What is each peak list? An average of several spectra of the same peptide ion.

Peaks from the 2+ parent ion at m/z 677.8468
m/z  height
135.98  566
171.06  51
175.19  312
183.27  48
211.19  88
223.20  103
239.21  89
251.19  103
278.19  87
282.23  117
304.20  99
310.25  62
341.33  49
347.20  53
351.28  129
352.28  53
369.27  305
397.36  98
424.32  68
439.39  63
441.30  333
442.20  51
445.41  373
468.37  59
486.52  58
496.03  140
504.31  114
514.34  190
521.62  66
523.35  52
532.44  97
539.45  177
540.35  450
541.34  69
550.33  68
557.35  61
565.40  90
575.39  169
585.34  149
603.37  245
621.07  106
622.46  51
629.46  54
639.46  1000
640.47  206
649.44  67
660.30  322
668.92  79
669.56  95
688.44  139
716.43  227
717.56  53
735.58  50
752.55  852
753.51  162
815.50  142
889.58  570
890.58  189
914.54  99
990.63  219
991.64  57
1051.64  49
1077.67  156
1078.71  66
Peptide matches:
1) GGYSTHIVVHER (0.99)
Molecular formula: C59H91N19O18 | Theoretical neutral mass: 1353.6789 Da | Matched intensity: 74% | Bonds covered: 11 of 11
Interpreted peaks: {"175.19": "y1", "304.20": "y2", "441.30": "y3", "540.35": "y4", "639.46": "y5", "752.55": "y6", "889.58": "y7", "445.41": "y7++", "990.63": "y8", "496.03": "y8++", "1077.67": "y9", "539.45": "y9++", "621.07": "y10++", "649.44": "y11++", "278.19": "b3", "603.37": "b6", "716.43": "b7", "815.50": "b8", "914.54": "b9", "1051.64": "b10", "424.32": "y3-NH3", "523.35": "y4-NH3", "622.46": "y5-NH3", "735.58": "y6-NH3", "347.20": "b4-H2O", "585.34": "b6-H2O", "688.44": "a7", "668.92": "parent-H2O++", "135.98": "Imm-Y", "442.20": "y3 isotope", "541.34": "y4 isotope", "640.47": "y5 isotope", "717.56": "b7 isotope", "753.51": "y6 isotope", "890.58": "y7 isotope", "991.64": "y8 isotope", "1078.71": "y9 isotope"}

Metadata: Origin (species): Zea mays. Peptides were fragmented with HCD. Fragments were measured at unit resolution, so match them within 0.5 m/z.